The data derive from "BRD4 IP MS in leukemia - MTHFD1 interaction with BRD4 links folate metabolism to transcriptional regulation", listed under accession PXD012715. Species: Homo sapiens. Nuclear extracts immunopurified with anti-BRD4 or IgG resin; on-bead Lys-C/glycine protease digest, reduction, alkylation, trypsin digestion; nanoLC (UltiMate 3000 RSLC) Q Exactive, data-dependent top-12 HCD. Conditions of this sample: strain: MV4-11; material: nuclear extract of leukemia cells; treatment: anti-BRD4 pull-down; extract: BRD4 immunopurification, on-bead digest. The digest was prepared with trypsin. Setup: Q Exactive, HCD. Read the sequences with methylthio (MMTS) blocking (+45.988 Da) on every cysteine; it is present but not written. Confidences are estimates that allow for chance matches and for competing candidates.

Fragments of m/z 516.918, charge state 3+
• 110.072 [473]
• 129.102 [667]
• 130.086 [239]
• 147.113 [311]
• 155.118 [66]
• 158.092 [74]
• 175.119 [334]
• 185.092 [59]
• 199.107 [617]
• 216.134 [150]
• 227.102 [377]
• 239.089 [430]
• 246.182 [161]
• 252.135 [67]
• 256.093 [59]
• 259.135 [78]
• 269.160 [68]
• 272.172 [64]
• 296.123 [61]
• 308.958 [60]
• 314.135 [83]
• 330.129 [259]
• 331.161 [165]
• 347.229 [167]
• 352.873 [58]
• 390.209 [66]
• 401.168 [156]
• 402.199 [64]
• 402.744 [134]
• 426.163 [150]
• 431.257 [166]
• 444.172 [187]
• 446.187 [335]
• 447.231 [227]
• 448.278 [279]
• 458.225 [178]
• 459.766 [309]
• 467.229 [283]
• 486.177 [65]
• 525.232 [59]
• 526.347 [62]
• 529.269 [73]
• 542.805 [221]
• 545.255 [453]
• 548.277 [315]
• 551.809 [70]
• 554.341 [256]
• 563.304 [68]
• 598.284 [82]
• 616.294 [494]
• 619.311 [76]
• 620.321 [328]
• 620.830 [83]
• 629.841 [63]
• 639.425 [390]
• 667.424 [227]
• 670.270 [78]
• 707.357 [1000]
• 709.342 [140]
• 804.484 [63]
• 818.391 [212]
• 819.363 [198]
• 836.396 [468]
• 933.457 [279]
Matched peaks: 147.113 -> y1 +K, 246.182 -> y2 +V, 347.229 -> y3 +T, 448.278 -> y4 +T, 563.304 -> y5 +D, 620.321 -> y6 +G, 707.357 -> y7 +S, 836.396 -> y8 +E, 933.457 -> y9 +P, 467.229 -> y9 2+, 216.134 -> b2 +SK, 331.161 -> b3 +D, 446.187 -> b4 +D, 545.255 -> b5 +V, 616.294 -> b6 +A, 129.102 -> y1-H2O, 130.086 -> y1-NH3, 818.391 -> y8-H2O, 458.225 -> y9-H2O 2+, 199.107 -> b2-NH3, 314.135 -> b3-NH3, 598.284 -> b6-H2O, 227.102 -> internal PE, 330.129 -> internal DDV, 401.168 -> internal DDVA
Interpretation: SKDDVAPESGDTTVK, 99%
Modified residues: none
Share of listed intensity explained: 58%
Cleavages seen: 13 of 14
Taxon: Homo sapiens
Observed mass: 1547.732 Da